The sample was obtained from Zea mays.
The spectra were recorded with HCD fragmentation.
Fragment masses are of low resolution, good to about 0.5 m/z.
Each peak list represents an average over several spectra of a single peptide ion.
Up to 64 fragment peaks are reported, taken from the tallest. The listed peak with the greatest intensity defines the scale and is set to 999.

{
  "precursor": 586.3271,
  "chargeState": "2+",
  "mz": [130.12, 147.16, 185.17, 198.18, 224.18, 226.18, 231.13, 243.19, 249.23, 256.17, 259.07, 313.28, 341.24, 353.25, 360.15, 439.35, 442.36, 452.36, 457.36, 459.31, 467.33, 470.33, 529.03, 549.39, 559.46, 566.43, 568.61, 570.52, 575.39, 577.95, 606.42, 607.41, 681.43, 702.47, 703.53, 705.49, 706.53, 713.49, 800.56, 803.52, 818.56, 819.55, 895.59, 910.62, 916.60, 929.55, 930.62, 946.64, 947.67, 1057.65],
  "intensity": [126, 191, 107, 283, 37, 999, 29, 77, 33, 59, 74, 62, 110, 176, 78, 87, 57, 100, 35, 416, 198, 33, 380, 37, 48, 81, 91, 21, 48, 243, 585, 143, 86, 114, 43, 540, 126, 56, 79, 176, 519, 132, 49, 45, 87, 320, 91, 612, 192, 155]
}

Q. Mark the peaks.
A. y1 at 147.16, y5 at 459.31, y6 at 606.42, y7 at 705.49, y7²⁺ at 353.25, y8 at 818.56, y9 at 946.64, b2 at 226.18, b4 at 467.33, b5 at 566.43, b6 at 713.49, y1-NH3 at 130.12, y5-NH3 at 442.36, y9-NH3 at 929.55, y10-NH3 at 1057.65, y10-H2O²⁺ at 529.03, b5-NH3 at 549.39, a2 at 198.18, a4 at 439.35, y6+i at 607.41, y7+i at 706.53, y8+i at 819.55, y9-NH3+i at 930.62, y9+i at 947.67

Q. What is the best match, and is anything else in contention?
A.
- PQQLVFSPGAK 99%

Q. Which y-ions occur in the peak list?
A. y1, y5, y6, y7, y8 and y9.

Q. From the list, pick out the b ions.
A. b2, b4, b5 and b6.